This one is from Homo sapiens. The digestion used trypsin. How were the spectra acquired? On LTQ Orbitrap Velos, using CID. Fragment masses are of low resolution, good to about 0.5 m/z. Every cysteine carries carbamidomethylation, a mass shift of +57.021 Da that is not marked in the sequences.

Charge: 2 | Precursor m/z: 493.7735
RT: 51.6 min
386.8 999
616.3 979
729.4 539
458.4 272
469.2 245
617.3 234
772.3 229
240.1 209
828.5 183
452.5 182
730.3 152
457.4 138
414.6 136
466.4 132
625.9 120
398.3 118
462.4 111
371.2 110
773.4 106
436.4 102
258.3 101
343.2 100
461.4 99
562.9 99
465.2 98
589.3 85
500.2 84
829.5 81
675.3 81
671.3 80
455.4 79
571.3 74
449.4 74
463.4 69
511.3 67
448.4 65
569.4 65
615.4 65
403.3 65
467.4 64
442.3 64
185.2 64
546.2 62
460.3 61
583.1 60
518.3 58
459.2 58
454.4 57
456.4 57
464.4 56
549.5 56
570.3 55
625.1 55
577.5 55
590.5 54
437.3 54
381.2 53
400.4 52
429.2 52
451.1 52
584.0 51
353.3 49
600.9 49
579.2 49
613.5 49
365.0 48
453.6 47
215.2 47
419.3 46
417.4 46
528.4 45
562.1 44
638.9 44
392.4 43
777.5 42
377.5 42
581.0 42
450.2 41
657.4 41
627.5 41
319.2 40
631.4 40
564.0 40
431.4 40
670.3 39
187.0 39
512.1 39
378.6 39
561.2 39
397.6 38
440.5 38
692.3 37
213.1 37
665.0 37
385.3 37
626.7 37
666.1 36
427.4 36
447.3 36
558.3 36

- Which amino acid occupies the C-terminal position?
  K, lysine.

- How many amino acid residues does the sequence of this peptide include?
  9 residues long.

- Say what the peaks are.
  y3 +NEK[+8.0142] 398.3
y4 +A 469.2
y5 +F 616.3
y6 +L 729.4
y7 +V 828.5
y8^2+ +S 458.4
b3 +ASV 258.3
b4 +L 371.2
b5 +F 518.3
b6 +A 589.3
b3-H2O 240.1
b4-H2O 353.3
b5-H2O 500.2
b6-H2O 571.3
a4 343.2
y5 13C 617.3
y6 13C 730.3
y7 13C 829.5

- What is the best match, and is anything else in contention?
  ASVLFANEK[+8.0142]
Probability: 99%
Lower-ranked matches: none

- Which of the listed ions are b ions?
  b3, b4, b5 and b6.

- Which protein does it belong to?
  Cell division cycle protein 27 homolog (CDC27, P30260), residues 710 to 718.

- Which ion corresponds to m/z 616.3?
  At m/z 616.3: y5, corresponding to the last 5 residues (FANEK), charge 1+.